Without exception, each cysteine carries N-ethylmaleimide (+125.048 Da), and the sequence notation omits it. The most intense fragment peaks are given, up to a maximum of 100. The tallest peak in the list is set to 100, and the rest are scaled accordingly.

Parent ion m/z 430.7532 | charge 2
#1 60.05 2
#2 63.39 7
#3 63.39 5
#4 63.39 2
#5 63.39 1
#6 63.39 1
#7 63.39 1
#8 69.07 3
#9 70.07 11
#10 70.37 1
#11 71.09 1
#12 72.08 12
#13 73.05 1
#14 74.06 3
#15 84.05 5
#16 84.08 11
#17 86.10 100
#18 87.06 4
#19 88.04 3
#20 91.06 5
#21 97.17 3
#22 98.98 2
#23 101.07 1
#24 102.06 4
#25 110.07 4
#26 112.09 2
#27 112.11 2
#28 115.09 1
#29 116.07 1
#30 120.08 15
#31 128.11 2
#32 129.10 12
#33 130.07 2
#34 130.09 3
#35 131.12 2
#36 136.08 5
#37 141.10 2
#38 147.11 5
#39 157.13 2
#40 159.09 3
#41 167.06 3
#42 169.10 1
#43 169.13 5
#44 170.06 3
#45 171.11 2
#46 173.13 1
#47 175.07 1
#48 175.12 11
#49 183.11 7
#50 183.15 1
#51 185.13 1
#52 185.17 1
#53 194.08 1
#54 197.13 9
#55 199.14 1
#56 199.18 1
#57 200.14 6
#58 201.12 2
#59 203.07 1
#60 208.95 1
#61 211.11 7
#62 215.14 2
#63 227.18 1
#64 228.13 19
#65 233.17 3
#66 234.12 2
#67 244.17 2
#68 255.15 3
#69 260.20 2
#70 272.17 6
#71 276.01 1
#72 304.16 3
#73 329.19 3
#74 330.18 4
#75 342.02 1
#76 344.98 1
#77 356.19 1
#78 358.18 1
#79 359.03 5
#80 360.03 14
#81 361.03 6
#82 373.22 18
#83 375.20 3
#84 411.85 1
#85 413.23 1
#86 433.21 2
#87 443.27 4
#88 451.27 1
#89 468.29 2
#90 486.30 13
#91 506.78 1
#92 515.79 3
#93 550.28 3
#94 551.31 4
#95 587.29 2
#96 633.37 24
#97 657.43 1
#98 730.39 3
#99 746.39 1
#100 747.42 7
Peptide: LNFLTPR
Probability correct: 0.99
Mods: none
Elemental formula: C40H65N11O10
Calculated mass: 859.4916 Da
From protein: Endoribonuclease Dcr-1 (Dcr-1, Q9VCU9)
Taxon: Drosophila melanogaster
Order taken from the database: none
Matched peaks: 175.12 y1; 272.17 y2; 373.22 y3; 486.30 y4; 633.37 y5; 747.42 y6; 228.13 b2; 375.20 b3; 255.15 y2-17; 356.19 y3-17; 468.29 y4-18; 730.39 y6-17; 211.11 b2-17; 358.18 b3-17; 200.14 a2; 197.13 int(LT-18); 215.14 int(LT); 70.07 imm(P); 74.06 imm(T); 86.10 imm(L/I); 87.06 imm(N); 112.09 imm(R-17); 120.08 imm(F)

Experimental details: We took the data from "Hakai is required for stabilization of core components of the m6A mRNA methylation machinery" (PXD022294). Sample origin: Drosophila melanogaster. Sample details: strain: S2R+; material: cells; genotype: control knockdown (lacZ dsRNA). Digestion enzyme: trypsin. Tandem mass spectra were obtained on Q Exactive Plus by means of HCD fragmentation.